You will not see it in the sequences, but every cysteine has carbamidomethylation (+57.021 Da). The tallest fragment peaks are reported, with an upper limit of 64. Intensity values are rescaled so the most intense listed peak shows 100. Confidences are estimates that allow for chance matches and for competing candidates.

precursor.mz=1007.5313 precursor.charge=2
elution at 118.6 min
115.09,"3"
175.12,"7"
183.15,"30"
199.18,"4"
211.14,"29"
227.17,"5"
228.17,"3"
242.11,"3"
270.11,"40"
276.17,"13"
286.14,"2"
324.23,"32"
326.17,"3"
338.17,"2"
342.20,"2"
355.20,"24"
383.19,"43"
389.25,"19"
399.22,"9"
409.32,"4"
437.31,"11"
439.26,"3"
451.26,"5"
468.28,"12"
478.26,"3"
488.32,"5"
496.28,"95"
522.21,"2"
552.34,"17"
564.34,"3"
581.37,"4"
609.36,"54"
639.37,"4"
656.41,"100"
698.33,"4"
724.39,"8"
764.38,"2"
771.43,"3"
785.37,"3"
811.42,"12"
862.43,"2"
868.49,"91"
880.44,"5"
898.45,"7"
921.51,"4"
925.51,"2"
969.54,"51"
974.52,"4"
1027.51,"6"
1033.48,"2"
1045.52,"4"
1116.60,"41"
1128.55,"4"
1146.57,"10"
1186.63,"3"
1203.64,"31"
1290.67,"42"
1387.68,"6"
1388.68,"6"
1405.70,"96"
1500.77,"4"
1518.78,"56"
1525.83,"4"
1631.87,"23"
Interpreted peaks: 175.12 [y1] | 183.15 [PI-CO internal] | 199.18 [IL-CO internal] | 211.14 [PI internal] | 227.17 [IL internal] | 242.11 [a3] | 270.11 [b3] | 276.17 [y2] | 324.23 [PIL internal] | 326.17 [DPI internal] | 342.20 [LID internal] | 355.20 [a4] | 383.19 [b4] | 389.25 [y3] | 437.31 [PILI internal] | 439.26 [DPIL internal] | 468.28 [a5] | 478.26 [b5-H2O] | 488.32 [y4] | 496.28 [b5] | 552.34 [PILID internal] | 581.37 [a6] | 609.36 [b6] | 639.37 [PILIDS internal] | 656.41 [y6] | 724.39 [b7] | 771.43 [y7] | 811.42 [b8] | 868.49 [y8] | 880.44 [b9-H2O] | 898.45 [b9] | 969.54 [y9] | 1027.51 [b10-H2O] | 1045.52 [b10] | 1116.60 [y10] | 1128.55 [b11-H2O] | 1146.57 [b11] | 1203.64 [y11] | 1290.67 [y12] | 1387.68 [y13-H2O] | 1388.68 [y13-H2O iso1] | 1405.70 [y13] | 1500.77 [y14-H2O] | 1518.78 [y14] | 1631.87 [y15]
Rank 1: GDPILIDSSFTPDPAVITR 0.99
Modifications: none | Molecular formula: C90H144N22O30 | Calculated monoisotopic mass: 2013.0419 Da | Mass error: +3.1 ppm | Share of listed intensity explained: 94% | Bonds covered: 15 of 18 | Source protein: 5'-nucleotidase (RL4075, Q1MBW9) | Taxon: Rhizobium johnstonii | Neutral mass: 2013.048 Da | Residues whose order the peaks leave open: G1-P3, P14-A15

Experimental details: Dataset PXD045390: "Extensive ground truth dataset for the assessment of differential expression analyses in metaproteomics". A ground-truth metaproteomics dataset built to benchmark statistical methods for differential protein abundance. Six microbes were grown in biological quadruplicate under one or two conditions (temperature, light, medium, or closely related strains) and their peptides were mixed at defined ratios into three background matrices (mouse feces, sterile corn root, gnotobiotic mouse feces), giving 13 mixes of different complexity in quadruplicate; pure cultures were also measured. The peptides come from proteins digested with trypsin. Fragmentation: HCD; instrument: Orbitrap Exploris 480.